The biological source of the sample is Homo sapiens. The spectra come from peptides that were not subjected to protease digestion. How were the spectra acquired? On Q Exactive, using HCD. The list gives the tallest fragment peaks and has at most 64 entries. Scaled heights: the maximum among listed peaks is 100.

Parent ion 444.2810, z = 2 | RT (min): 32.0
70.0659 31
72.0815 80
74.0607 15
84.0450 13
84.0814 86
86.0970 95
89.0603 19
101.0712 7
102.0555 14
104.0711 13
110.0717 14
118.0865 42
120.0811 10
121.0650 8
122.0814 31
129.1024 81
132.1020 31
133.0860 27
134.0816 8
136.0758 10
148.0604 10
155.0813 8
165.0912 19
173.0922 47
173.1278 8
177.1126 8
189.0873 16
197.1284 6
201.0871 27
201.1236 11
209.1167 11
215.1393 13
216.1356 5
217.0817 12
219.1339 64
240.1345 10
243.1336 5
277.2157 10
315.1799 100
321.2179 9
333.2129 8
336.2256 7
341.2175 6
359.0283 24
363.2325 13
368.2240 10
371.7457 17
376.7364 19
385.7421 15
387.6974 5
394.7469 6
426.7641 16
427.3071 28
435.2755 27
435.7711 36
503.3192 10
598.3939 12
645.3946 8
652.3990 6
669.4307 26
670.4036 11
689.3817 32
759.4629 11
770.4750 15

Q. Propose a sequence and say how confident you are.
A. KEKVLATV - 0.99

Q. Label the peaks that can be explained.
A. 118.0865 is y1 | 219.1339 is y2 | 759.4629 is y7 | 598.3939 is b5 | 669.4307 is b6 | 770.4750 is b7 | 385.7421 is b7++ | 201.1236 is y2-H2O | 240.1345 is b2-H2O | 652.3990 is b6-NH3 | 376.7364 is b7-H2O++ | 435.2755 is precursor-H2O++ | 435.7711 is precursor-NH3++ | 72.0815 is immonium V | 74.0607 is immonium T | 84.0450 is immonium E-H2O | 84.0814 is immonium K-NH3 | 86.0970 is immonium L/I | 102.0555 is immonium E

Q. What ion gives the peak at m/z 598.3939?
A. What appears at m/z 598.3939 is b5, namely the first 5 residues (KEKVL), charge 1+.

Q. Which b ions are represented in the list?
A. b5, b6 and b7.

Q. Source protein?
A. Large ribosomal subunit protein eL6 (RPL6, Q02878), residues 85 to 92.